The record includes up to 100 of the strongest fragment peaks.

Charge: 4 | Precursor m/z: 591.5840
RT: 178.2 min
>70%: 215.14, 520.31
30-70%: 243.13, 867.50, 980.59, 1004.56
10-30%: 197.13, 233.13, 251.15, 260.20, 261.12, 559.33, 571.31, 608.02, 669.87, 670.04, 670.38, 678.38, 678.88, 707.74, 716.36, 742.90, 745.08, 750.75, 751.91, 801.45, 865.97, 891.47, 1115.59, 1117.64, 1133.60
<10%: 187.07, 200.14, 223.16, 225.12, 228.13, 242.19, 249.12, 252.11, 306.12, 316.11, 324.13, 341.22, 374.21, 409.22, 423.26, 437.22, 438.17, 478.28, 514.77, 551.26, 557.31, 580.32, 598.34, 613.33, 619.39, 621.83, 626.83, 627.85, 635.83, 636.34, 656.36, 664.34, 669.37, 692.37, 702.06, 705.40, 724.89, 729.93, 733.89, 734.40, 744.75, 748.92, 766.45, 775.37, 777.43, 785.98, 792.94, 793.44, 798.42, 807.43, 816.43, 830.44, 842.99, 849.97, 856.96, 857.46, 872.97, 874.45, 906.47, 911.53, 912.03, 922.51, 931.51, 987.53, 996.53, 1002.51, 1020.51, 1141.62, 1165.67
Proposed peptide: LELGEHNLLNIHLTFVPYIK - confident
Modifications: none | Molecular formula: C112H175N27O29 | Error: +0.8 ppm | Bond coverage: 16 of 19 | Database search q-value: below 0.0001 | Stretches of unproven order: G4-E5, L9-N10, I19-K20
Explained peaks:
ion	m/z
y2 +IK	260.20
y3 +Y	423.26
y4 +P	520.31
y5 +V	619.39
y6 +F	766.45
y7 +T	867.50
y8 +L	980.59
y9 +H	1117.64
y9²⁺	559.33
y13²⁺	785.98
y14²⁺ +N	842.99
y15²⁺ +H	911.53
y15³⁺	608.02
y17²⁺ +GE	1004.56
y17³⁺	670.04
y18³⁺ +L	707.74
y19³⁺ +E	750.75
b2 +LE	243.13
b8	906.47
b10 +LN	1133.60
b12²⁺ +IH	692.37
b13²⁺ +L	748.92
b15²⁺ +TF	872.97
b16²⁺ +V	922.51
y2-H2O	242.19
b2-H2O	225.12
b7-H2O	775.37
b10-H2O	1115.59
a2	215.14
GE internal	187.07
VP internal	197.13
NL-CO internal	200.14
IH-CO internal	223.16
NL internal	228.13
PY-CO internal	233.13
TF internal	249.12
IH internal	251.15
HN internal	252.11
PY internal	261.12
GEH-H2O internal	306.12
GEH internal	324.13
NLL internal	341.22
PYI internal	374.21
LGEH internal	437.22
GEHN internal	438.17
HNLL internal	478.28
y17³⁺ 13C	670.38
y15²⁺ 13C	912.03

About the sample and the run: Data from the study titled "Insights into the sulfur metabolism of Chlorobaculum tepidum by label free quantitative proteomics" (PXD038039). In terms of species, the sample is from Chlorobaculum tepidum TLS. Sample conditions: material: whole cell lysate; time: 40 hours post incubation. The protease here was trypsin. Fragmented by HCD.